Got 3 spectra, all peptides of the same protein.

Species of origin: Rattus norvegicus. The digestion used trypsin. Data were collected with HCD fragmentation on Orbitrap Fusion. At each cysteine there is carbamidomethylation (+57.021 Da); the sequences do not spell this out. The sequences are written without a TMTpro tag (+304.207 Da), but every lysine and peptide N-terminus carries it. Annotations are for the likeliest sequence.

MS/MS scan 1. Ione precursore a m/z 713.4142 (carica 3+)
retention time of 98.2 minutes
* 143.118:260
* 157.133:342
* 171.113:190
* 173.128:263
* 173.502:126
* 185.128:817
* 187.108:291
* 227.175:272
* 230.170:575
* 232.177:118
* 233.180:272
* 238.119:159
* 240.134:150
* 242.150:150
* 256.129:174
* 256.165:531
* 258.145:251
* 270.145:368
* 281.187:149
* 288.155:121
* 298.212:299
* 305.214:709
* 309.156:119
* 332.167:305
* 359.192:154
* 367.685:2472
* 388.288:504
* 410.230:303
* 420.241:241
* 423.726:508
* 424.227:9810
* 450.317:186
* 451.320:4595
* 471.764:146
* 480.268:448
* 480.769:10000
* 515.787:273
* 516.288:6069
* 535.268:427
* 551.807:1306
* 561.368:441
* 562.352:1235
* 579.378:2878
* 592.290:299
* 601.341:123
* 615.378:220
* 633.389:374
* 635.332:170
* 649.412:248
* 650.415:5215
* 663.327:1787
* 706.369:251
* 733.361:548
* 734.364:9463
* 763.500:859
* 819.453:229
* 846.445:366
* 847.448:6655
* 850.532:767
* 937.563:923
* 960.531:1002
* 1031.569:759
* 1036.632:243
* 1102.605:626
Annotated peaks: 451.32: y1 +K | 579.38: y2 +Q | 650.42: y3 +A | 763.50: y4 +I | 850.53: y5 +S | 937.56: y6 +S | 1036.63: y7 +V | 420.24: b1 +D | 535.27: b2 +D | 592.29: b3 +G | 663.33: b4 +A | 734.36: b5 +A | 847.45: b6 +I | 960.53: b7 +L | 1031.57: b8 +A | 1102.61: b9 +A | 561.37: y2-H2O | 562.35: y2-NH3 | 633.39: y3-NH3 | 635.33: a4 | 706.37: a5 | 819.45: a6 | 143.12: internal AV-CO | 157.13: internal AI-CO | 171.11: internal AV | 185.13: internal AI | 187.11: internal VS | 227.18: internal IL | 240.13: internal AVS-H2O | 242.15: internal AAV | 256.17: internal AAI | 258.15: internal AVS | 270.15: internal SSI-H2O | 288.16: internal SSI | 298.21: internal AIL | 359.19: internal SSIA | 305.21: intact tag
Putative IDs: {"DDGAAILAAVSSIAQK": "secure"}

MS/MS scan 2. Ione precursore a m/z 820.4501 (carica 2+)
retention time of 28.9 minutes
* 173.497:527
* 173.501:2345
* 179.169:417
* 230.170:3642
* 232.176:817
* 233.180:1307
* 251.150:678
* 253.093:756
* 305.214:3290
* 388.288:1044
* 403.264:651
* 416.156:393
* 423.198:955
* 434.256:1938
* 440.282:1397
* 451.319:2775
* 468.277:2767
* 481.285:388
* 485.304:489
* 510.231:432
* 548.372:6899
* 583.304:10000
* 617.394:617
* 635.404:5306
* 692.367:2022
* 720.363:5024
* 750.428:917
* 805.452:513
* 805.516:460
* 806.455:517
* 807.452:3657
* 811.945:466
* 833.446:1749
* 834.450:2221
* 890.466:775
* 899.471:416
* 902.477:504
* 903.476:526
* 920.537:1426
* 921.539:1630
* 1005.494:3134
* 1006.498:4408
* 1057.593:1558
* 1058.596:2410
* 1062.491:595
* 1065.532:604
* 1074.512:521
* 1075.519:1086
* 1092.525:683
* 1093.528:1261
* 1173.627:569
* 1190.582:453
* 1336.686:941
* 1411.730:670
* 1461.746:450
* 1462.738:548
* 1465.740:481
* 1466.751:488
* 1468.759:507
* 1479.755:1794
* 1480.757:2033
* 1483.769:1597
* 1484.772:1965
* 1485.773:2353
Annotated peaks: 451.32: y1 +K | 548.37: y2 +P | 635.40: y3 +S | 750.43: y4 +D | 807.45: y5 +G | 920.54: y6 +L | 1057.59: y7 +H | 468.28: b1 +Y | 583.30: b2 +D | 720.36: b3 +H | 833.45: b4 +L | 890.47: b5 +G | 1005.49: b6 +D | 1092.53: b7 +S | 617.39: y3-H2O | 1074.51: b7-H2O | 440.28: a1 | 692.37: a3 | 805.45: a4 | 251.15: internal HL | 253.09: internal DH | 423.20: internal DHLG | 305.21: intact tag | 806.46: a4 iso1 | 921.54: y6 iso1
Putative IDs: {"YDHLGDSPK": "secure"}

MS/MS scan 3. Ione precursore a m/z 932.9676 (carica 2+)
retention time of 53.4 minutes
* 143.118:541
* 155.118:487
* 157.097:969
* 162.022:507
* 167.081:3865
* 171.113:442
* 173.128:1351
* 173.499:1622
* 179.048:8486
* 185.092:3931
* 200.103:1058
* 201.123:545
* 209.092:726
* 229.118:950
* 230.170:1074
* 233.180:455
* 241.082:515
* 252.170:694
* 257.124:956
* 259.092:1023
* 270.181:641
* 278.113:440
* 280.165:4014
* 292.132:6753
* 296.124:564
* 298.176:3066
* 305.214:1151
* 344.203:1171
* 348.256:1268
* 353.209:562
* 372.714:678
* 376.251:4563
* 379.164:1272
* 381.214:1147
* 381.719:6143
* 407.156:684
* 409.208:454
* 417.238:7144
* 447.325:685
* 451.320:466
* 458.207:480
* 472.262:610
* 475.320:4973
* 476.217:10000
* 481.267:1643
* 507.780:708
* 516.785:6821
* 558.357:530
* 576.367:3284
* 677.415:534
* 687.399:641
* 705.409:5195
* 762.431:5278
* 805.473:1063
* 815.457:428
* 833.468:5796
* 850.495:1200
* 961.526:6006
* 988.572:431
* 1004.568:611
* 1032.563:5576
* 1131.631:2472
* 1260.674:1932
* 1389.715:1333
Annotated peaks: 179.05: y1 +C | 292.13: y2 +I | 379.16: y3 +S | 476.22: y4 +P | 376.25: b1 +A | 475.32: b2 +V | 576.37: b3 +T | 705.41: b4 +E | 762.43: b5 +G | 833.47: b6 +A | 961.53: b7 +Q | 1032.56: b8 +A | 1131.63: b9 +V | 1260.67: b10 +E | 1389.72: b11 +E | 458.21: y4-H2O | 558.36: b3-H2O | 687.40: b4-H2O | 815.46: b6-H2O | 348.26: a1 | 447.33: a2 | 677.42: a4 | 805.47: a6 | 1004.57: a8 | 143.12: internal AV-CO | 157.10: internal PS-CO | 167.08: internal PS-H2O | 171.11: internal AV | 173.13: internal VT-CO | 185.09: internal PS | 200.10: internal AQ | 201.12: internal VT | 229.12: internal VE | 241.08: internal EE-H2O | 257.12: internal GAQ | 259.09: internal EE | 280.17: internal PSI-H2O | 298.18: internal PSI | 305.21: intact tag
Putative IDs: {"AVTEGAQAVEEPSIC": "secure"}

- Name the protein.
  NADH-ubiquinone oxidoreductase 75 kDa subunit, mitochondrial (Ndufs1, Q66HF1).

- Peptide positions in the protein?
  YDHLGDSPK (442-450), DDGAAILAAVSSIAQK (484-499), AVTEGAQAVEEPSIC (713-727).

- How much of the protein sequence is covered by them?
  40 of 727 amino acid residues (6%).